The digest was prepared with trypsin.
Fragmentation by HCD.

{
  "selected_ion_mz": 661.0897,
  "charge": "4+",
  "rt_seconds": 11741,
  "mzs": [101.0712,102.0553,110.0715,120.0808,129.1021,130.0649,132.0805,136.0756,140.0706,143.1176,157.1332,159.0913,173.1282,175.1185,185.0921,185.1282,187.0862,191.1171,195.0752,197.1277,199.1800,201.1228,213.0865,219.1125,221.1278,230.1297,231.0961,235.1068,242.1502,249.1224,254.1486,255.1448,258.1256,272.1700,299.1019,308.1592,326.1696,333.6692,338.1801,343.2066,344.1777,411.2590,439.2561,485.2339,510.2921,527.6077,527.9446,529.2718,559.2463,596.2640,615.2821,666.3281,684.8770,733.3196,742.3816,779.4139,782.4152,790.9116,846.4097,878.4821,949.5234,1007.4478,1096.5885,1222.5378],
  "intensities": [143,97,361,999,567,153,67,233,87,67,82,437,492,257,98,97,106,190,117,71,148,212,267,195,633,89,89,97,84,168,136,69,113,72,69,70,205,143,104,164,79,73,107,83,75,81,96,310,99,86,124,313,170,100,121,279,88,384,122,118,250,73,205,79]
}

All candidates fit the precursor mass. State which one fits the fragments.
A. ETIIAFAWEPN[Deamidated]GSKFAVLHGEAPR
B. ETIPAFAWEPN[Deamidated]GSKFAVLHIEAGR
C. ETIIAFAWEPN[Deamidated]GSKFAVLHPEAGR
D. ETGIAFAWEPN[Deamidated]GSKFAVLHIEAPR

It's A: ETIIAFAWEPN[Deamidated]GSKFAVLHGEAPR. Number of matched b and y ions: 16 for A, 3 for B, 14 for C and 4 for D.

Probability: 99%
Peak labels: 175.1185 y(1), 272.1700 y(2), 343.2066 y(3), 529.2718 y(5), 666.3281 y(6), 333.6692 y(6)++, 779.4139 y(7), 878.4821 y(8), 949.5234 y(9), 1096.5885 y(10), 684.8770 y(13)++, 742.3816 y(14)++, 790.9116 y(15)++, 527.6077 y(15)+++, 231.0961 b(2), 344.1777 b(3), 255.1448 y(2)-NH3, 213.0865 b(2)-H2O, 326.1696 b(3)-H2O, 439.2561 b(4)-H2O, 510.2921 b(5)-H2O, 102.0553 a(1), 157.1332 IA-CO internal, 185.1282 IA internal, 191.1171 AF-CO internal, 219.1125 AF internal, 230.1297 AW-CO internal, 258.1256 AW internal, 485.2339 PN[Deamidated]GSK internal, 110.0715 imm H, 120.0808 imm F, 159.0913 imm W, 527.9446 y(15)+++ iso1